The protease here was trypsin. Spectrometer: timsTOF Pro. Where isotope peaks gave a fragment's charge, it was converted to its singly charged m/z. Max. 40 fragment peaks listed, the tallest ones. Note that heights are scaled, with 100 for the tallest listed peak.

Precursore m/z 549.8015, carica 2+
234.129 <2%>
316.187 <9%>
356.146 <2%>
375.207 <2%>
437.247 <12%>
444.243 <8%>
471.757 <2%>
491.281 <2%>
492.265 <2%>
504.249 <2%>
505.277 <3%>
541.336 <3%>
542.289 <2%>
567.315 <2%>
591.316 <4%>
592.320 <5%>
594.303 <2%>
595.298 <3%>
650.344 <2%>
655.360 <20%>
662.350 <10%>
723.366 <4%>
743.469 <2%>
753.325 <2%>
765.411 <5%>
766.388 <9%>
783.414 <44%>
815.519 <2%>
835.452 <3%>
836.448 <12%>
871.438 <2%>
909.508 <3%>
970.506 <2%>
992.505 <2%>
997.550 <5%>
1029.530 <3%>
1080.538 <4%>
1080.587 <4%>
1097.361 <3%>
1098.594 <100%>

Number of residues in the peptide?
The peptide has 9 residues.

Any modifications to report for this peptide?
Yes, as follows: hydroxyisobutyrylation on K2.

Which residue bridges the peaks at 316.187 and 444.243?
The residue mass of glutamine (Q) is 128.059, which matches the gap of 128.056.

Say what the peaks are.
1098.594 p; 783.414 y7; 655.360 y6; 437.247 y4; 662.350 b5; 766.388 y7-NH3; 316.187 b2; 444.243 b3; 997.550 y8; 591.316 b4; 505.277 b8^2+; 992.505 b8-NH3

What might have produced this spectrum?
TK[+86.0368]QFAPIHA
Confidence in the match: good, 90%
Competing matches: none found